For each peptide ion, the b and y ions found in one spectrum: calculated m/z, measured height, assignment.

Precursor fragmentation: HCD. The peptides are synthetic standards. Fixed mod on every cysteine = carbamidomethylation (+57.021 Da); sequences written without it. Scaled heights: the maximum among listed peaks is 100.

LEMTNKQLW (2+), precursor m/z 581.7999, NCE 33
205.097:67 (y1);
243.134:100 (b2);
318.181:16 (y2);
344.692:1 (y5²⁺);
374.174:4 (b3);
395.216:1 (y6²⁺);
423.213:2 (b7²⁺);
446.240:4 (y3);
460.737:1 (y7²⁺);
574.335:11 (y4);
589.265:4 (b5);
688.378:17 (y5);
717.360:19 (b6);
789.425:18 (y6);
845.419:37 (b7);
920.466:28 (y7);
958.503:15 (b8);
1049.508:6 (y8)

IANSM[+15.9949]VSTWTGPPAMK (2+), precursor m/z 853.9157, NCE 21
147.113:11 (y1);
278.153:28 (y2);
299.171:21 (b3);
533.239:24 (b5);
543.296:53 (y5);
600.317:74 (y6);
632.307:34 (b6);
701.365:75 (y7);
719.339:30 (b7);
761.855:40 (y14²⁺);
797.374:24 (y15²⁺);
887.444:50 (y8);
1075.524:100 (y10);
1107.514:22 (b10);
1164.535:25 (b11);
1174.593:62 (y11);
1408.660:25 (y13)

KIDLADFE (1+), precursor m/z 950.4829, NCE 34
148.060:8 (y1);
242.186:13 (b2);
295.129:32 (y2);
357.213:76 (b3);
410.156:10 (y3);
470.297:35 (b4);
481.193:6 (y4);
541.334:64 (b5);
594.277:6 (y5);
656.361:100 (b6);
709.304:2 (y6);
803.430:30 (b7);
822.388:2 (y7)

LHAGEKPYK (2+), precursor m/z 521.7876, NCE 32
147.113:27 (y1);
251.150:95 (b2);
322.187:19 (b3);
407.229:38 (y3);
465.246:100 (y8²⁺);
535.324:11 (y4);
721.388:24 (y6);
792.425:99 (y7)

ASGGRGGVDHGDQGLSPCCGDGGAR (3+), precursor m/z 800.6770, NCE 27
360.199:27 (y4);
447.712:14 (b10²⁺);
475.184:21 (y9²⁺);
476.223:13 (b11²⁺);
532.247:12 (y6);
533.737:34 (b12²⁺);
597.766:40 (b13²⁺);
626.277:63 (b14²⁺);
682.819:66 (b15²⁺);
726.335:100 (b16²⁺);
757.359:22 (b9);
822.336:14 (y16²⁺);
852.309:9 (y8);
854.876:13 (b18²⁺);
894.418:15 (b10);
949.361:99 (y9);
1020.916:20 (b21²⁺);
1036.393:65 (y10);
1206.499:21 (y12);
1334.558:12 (y13);
1451.662:8 (b16)

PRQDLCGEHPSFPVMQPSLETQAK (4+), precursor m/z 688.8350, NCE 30
147.113:5 (y1);
218.150:3 (y2);
346.208:4 (y3);
437.237:35 (y8²⁺);
447.256:8 (y4);
497.247:4 (b4);
547.246:7 (b9²⁺);
566.787:3 (y10²⁺);
576.299:11 (y5);
712.822:74 (b12²⁺);
761.349:12 (b13²⁺);
776.415:15 (y7);
810.883:100 (b14²⁺);
873.468:78 (y8);
876.403:29 (b15²⁺);
940.433:16 (b16²⁺);
1093.484:15 (b9)

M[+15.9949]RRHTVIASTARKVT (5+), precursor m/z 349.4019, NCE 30
110.071:44 (immonium H);
120.066:31 (y1);
199.773:8 (b4³⁺);
219.134:5 (y2);
230.626:5 (b3²⁺);
233.455:7 (b5³⁺);
287.687:5 (y5²⁺);
299.156:46 (b4²⁺);
338.211:19 (y6²⁺);
349.679:38 (b5²⁺);
381.727:53 (y7²⁺);
399.214:100 (b6²⁺);
417.246:67 (y8²⁺);
428.586:4 (y12³⁺);
455.756:16 (b7²⁺);
460.245:16 (b3);
473.788:8 (y9²⁺);
573.846:5 (y11²⁺);
574.367:37 (y5);
675.415:38 (y6);
762.447:40 (y7);
833.484:24 (y8)

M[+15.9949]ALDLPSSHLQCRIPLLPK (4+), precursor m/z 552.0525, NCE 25
147.113:9 (y1);
219.080:32 (b2);
244.166:17 (y2);
332.164:19 (b3);
447.191:7 (b4);
458.939:5 (y11³⁺);
541.271:7 (b10²⁺);
546.941:17 (b14³⁺);
549.312:100 (y14³⁺);
560.275:7 (b5);
587.006:43 (y15³⁺);
619.376:13 (y10²⁺);
625.349:60 (y16³⁺);
654.682:16 (b17³⁺);
663.043:88 (y17³⁺);
686.722:20 (y18³⁺);
731.422:7 (y12²⁺);
774.938:10 (y13²⁺);
823.464:34 (y14²⁺)

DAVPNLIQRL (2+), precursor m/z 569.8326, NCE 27
132.102:1 (y1);
187.071:24 (b2);
286.140:10 (b3);
288.203:2 (y2);
378.740:1 (y6²⁺);
383.193:1 (b4);
416.262:6 (y3);
427.266:98 (y7²⁺);
476.801:7 (y8²⁺);
529.346:9 (y4);
610.320:1 (b6);
642.430:8 (y5);
756.473:9 (y6);
853.525:100 (y7);
952.594:1 (y8)

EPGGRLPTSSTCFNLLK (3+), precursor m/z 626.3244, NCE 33
147.113:62 (y1);
260.197:48 (y2);
373.281:27 (y3);
397.715:20 (y6²⁺);
487.324:39 (y4);
634.392:80 (y5);
794.423:100 (y6);
808.431:7 (b8);
825.935:32 (y15²⁺);
895.463:70 (b9);
895.471:70 (y7);
982.495:53 (b10);
982.503:53 (y8);
1069.535:47 (y9)

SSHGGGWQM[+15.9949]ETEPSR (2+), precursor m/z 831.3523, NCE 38
175.119:34 (y1);
312.130:35 (b3);
359.204:100 (y3);
369.152:18 (b4);
426.173:12 (b5);
483.195:17 (b6);
488.246:20 (y4);
589.294:33 (y5);
669.274:16 (b7);
718.337:25 (y6);
744.320:17 (y13²⁺);
797.333:13 (b8);
865.372:8 (y7);
993.431:5 (y8);
1236.531:4 (y10);
1293.553:8 (y11);
1350.574:15 (y12)

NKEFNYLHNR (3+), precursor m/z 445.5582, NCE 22
175.119:4 (y1);
213.614:17 (y3²⁺);
243.145:10 (b2);
270.156:9 (y4²⁺);
289.162:14 (y2);
317.153:4 (b5²⁺);
351.688:9 (y5²⁺);
372.188:7 (b3);
398.685:8 (b6²⁺);
408.709:8 (y6²⁺);
426.221:100 (y3);
455.227:2 (b7²⁺);
482.243:32 (y7²⁺);
519.256:4 (b4);
523.756:5 (b8²⁺);
539.305:27 (y4);
546.765:90 (y8²⁺);
580.778:1 (b9²⁺);
610.812:14 (y9²⁺);
633.299:14 (b5);
702.368:6 (y5);
796.362:20 (b6);
816.411:3 (y6);
909.446:3 (b7);
963.480:1 (y7)

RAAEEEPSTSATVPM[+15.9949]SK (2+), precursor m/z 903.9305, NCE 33
147.113:3 (y1);
234.145:12 (y2);
381.180:3 (y3);
428.225:4 (b4);
478.233:100 (y4);
557.268:5 (b5);
577.301:3 (y5);
615.784:5 (b12²⁺);
678.349:1 (y6);
686.310:16 (b6);
870.395:4 (b8);
971.443:4 (b9);
1058.475:3 (b10);
1121.551:2 (y11);
1129.512:5 (b11);
1230.560:12 (b12);
1329.628:62 (b13)

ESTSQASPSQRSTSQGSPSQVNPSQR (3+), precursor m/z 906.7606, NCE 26
175.119:3 (y1);
217.082:3 (b2);
318.130:2 (b3);
390.210:2 (y3);
405.162:3 (b4);
487.262:25 (y4);
506.762:38 (y9²⁺);
533.220:7 (b5);
550.278:6 (y10²⁺);
578.789:1 (y11²⁺);
601.305:23 (y5);
604.257:9 (b6);
642.818:2 (y12²⁺);
686.334:5 (y13²⁺);
691.289:8 (b7);
700.374:10 (y6);
781.856:2 (b15²⁺);
810.366:2 (b16²⁺);
828.432:6 (y7);
853.882:12 (b17²⁺);
858.425:5 (y16²⁺);
902.409:2 (b18²⁺);
915.464:5 (y8);
922.454:2 (y17²⁺);
945.925:2 (b19²⁺);
965.970:4 (y18²⁺);
1009.954:2 (b20²⁺);
1012.517:52 (y9);
1014.496:100 (y19²⁺);
1058.012:71 (y20²⁺);
1093.531:59 (y21²⁺);
1099.549:7 (y10);
1116.510:2 (b22²⁺);
1156.571:14 (y11);
1157.560:22 (y22²⁺);
1159.534:2 (b11);
1201.076:9 (y23²⁺);
1251.600:3 (y24²⁺);
1284.629:2 (y12);
1347.614:2 (b13);
1371.661:3 (y13);
1434.646:2 (b14);
1706.758:5 (b17)